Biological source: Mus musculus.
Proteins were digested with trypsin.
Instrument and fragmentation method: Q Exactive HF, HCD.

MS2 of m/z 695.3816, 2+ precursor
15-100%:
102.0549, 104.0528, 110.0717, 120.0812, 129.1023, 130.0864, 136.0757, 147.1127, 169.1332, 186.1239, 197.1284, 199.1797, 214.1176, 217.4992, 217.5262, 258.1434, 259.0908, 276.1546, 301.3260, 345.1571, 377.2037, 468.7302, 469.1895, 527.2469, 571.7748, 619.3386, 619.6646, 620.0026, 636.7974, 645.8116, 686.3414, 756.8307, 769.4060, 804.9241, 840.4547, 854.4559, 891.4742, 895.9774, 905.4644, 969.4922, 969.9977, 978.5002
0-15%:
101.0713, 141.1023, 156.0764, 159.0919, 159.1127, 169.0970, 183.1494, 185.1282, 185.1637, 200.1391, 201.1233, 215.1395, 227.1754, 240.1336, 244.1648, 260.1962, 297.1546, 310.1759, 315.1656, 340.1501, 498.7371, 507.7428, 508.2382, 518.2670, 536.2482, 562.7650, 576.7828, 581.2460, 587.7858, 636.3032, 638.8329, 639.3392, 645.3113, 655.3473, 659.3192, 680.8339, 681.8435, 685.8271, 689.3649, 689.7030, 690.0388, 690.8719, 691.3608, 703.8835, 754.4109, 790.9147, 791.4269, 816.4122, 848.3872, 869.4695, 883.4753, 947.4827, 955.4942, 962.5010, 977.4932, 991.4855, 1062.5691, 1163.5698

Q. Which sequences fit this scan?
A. LSNLAHVMTLYK (very high, 99%)

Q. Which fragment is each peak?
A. y1 (147.1127), y1-H2O (129.1023), immonium Y (136.0757), immonium H (110.0717), y1-NH3 (130.0864), y7 (891.4742), immonium M (104.0528), y2 (310.1759), b2 (201.1233), y5 (655.3473), b3-H2O (297.1546), b3 (315.1656), b10-H2O (1062.5691), y11^2 iso1 (639.3392), y11^2 (638.8329), y6 (754.4109)

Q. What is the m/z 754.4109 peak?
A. The peak at m/z 754.4109 belongs to y6, i.e. the last 6 residues (VMTLYK), charge 1+.